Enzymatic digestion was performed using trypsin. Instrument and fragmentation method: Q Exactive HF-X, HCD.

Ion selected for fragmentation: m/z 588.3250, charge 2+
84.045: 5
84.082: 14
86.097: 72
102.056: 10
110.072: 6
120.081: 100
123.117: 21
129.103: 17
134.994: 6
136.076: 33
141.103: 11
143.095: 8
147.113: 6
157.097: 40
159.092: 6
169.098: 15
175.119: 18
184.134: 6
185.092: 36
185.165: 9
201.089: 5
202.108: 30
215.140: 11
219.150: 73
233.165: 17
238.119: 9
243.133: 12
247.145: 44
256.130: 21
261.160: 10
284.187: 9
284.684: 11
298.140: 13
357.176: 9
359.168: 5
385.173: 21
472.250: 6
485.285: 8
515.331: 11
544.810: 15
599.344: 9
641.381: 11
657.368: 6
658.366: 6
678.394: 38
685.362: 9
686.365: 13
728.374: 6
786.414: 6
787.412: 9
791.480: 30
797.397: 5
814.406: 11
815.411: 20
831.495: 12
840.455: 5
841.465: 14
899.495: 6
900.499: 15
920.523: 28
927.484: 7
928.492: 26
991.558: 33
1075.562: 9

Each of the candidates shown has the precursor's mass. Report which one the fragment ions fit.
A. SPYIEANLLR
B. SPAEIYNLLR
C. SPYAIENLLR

Candidate B: SPAEIYNLLR. Compare the matched b and y ions: 5 for A, 10 for B and 5 for C.

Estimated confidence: 99%
Explained peaks: y1 (175.12) | y4 (515.33) | y5 (678.39) | y6 (791.48) | y7 (920.52) | y8 (991.56) | y9++ (544.81) | b2 (185.09) | b3 (256.13) | b4 (385.17) | b3-H2O (238.12) | a2 (157.10) | a4 (357.18) | int. PAE (298.14) | Imm-E-H2O (84.05) | Imm-L/I (86.10) | Imm-E (102.06) | Imm-Y (136.08)